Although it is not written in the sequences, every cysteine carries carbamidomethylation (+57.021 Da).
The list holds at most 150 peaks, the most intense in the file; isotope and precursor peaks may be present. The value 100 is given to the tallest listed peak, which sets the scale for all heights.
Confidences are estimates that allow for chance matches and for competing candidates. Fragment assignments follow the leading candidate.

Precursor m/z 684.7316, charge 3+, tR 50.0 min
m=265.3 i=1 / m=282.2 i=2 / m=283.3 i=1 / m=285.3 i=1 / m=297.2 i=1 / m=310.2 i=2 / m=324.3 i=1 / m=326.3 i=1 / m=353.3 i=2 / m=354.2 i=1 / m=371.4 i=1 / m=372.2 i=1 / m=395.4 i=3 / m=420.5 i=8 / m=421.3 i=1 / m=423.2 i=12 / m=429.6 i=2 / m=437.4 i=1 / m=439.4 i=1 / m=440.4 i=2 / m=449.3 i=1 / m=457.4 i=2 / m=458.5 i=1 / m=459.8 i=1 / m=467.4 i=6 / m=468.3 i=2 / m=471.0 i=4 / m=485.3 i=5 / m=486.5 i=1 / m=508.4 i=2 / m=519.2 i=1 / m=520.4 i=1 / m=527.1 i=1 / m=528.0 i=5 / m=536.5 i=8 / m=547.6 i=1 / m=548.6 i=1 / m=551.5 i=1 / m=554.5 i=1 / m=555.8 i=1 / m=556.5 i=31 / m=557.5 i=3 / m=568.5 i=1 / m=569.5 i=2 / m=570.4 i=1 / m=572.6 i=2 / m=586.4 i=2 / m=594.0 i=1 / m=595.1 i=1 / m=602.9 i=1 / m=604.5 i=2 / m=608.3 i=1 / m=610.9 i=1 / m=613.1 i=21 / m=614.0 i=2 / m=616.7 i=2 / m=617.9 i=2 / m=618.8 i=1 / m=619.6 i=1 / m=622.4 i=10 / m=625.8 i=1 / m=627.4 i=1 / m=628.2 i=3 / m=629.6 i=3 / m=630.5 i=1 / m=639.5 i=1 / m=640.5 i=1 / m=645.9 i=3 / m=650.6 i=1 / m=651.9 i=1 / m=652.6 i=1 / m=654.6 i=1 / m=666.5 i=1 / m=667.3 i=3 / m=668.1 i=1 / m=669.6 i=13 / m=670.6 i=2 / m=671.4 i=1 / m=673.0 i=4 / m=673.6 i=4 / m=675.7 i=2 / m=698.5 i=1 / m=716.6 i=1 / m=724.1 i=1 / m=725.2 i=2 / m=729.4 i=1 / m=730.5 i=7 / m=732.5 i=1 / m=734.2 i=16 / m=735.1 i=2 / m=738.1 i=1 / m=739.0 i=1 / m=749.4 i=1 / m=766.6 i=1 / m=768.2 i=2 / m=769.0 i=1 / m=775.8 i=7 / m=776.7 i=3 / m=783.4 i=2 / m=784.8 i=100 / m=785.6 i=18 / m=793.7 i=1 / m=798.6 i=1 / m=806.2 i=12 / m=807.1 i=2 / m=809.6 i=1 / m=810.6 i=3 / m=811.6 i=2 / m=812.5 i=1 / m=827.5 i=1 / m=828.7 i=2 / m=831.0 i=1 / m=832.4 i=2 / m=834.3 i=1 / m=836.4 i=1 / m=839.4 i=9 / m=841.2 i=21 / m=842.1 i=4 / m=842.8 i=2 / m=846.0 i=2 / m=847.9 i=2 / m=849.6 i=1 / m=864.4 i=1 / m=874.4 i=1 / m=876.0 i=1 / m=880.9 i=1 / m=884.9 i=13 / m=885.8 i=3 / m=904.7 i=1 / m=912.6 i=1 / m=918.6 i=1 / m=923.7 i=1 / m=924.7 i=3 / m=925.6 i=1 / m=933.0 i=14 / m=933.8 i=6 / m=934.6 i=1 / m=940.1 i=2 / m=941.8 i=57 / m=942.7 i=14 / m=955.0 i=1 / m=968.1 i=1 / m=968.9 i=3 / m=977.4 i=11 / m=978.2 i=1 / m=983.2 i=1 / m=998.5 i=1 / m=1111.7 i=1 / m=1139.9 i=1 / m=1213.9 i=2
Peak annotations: 629.6 is y5, 839.4 is y7 +PI, 420.5 is y7++, 528.0 is y9++ +NT, 556.5 is y10++ +G, 613.1 is y11++ +I, 669.6 is y12++ +L, 734.2 is y13++ +E, 784.8 is y14++ +T, 841.2 is y15++ +I, 884.9 is y16++ +S, 941.8 is y17++ +N, 977.4 is y18++ +A, 485.3 is b5, 467.4 is b5-H2O, 622.4 is y17-H2O+++ or y17-NH3+++, 933.0 is y17-H2O++ or y17-NH3++, 486.5 is b5 iso1, 630.5 is y5 iso1
ID: VANSITELIGNTPIVKLNR
Match probability: 99%
Mods: none | Formula: C90H158N26O28 | Calculated mass: 2051.1739 Da | Intensity explained: 57% | Bonds covered: 12 of 18 | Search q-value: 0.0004 | Precursor neutral mass: 2051.173 Da

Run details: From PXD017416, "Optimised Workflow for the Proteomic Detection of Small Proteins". Species sampled: Bacillus subtilis subsp. subtilis str. 168. Proteins were cut into peptides with trypsin. Which fragmentation method? CID. Fragment m/z values are accurate only to about 0.5.